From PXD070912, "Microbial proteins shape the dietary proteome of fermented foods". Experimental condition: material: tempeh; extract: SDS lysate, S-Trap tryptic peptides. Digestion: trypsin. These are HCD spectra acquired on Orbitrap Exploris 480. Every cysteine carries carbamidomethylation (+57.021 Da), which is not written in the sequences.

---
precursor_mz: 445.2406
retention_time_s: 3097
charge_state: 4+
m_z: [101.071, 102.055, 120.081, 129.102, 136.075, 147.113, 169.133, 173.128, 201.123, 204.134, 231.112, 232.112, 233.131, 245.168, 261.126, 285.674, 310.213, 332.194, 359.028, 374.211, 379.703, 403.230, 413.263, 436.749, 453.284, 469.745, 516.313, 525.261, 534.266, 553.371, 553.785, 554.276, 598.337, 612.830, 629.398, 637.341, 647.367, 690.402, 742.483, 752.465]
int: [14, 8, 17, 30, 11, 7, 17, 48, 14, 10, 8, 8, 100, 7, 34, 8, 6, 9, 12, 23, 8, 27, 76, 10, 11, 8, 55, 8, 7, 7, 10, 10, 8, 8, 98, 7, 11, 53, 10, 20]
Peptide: CVKPLLEYQACIKR - 0.90
Chemical formula: C78H132N22O21S2 | Error: -2.6 ppm | Matched intensity: 11% | Cleavages seen: 4 of 13 | Order not fixed by the main ion series: C1-L5, Y8-Q9, A10-R14
Annotated peaks:
imm. Q: 101.07
imm. E: 102.06
imm. Y: 136.08
a2: 232.11
y6-NH3^2: 379.70
y7^2: 469.75
y8-H2O^2: 525.26
y8^2: 534.27
b5: 598.34
y5: 647.37